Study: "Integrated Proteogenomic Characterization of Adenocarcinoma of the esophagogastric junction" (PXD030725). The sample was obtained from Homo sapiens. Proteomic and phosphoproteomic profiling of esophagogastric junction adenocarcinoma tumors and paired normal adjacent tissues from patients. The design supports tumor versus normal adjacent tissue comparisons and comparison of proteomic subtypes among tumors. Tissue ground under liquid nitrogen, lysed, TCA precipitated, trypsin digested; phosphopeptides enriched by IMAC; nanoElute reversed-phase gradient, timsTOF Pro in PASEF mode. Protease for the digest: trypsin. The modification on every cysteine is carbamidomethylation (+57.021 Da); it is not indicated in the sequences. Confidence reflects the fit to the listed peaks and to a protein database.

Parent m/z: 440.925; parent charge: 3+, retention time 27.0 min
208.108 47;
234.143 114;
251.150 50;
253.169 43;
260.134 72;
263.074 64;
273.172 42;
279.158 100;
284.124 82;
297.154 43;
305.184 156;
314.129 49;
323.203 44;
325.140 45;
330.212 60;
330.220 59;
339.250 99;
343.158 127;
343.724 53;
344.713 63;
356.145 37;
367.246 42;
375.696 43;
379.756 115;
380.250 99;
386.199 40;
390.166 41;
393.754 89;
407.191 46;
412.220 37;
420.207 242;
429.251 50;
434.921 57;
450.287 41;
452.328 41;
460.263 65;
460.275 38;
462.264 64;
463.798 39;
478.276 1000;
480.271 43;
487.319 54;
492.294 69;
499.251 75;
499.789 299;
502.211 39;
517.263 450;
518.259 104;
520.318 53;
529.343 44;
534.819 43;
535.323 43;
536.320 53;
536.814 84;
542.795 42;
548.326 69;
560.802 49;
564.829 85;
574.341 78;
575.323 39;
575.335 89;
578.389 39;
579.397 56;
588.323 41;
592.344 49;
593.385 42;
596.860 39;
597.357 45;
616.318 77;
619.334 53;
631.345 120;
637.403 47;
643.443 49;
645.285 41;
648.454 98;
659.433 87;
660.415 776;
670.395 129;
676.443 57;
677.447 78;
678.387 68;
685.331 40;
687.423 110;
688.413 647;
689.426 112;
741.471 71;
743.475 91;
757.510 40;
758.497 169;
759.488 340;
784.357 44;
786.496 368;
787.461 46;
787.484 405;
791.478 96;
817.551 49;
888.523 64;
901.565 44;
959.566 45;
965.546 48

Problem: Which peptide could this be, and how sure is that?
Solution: QPLRPLVPDASK
Reliability: 99%

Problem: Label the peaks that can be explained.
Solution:
mz,ion
478.276,b4-NH3
688.413,b6-NH3
517.263,y5
787.484,b7-NH3
786.496,b7-H2O
499.789,b9-H2O(2+)
420.207,y4
305.184,y3
234.143,y2
687.423,b6-H2O
575.335,b5-NH3
393.754,b7-H2O(2+)
284.124,int. PDA
574.341,b5-H2O
616.318,y6
499.251,y5-H2O
548.326,y10(2+)
344.713,b6-NH3(2+)
434.921,precursor-H2O(3+)
965.546,y9-NH3
208.108,b2-H2O
597.357,y11(2+) M+1
901.565,b8
367.246,int. PLR
596.860,y11(2+)

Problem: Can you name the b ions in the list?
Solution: b8.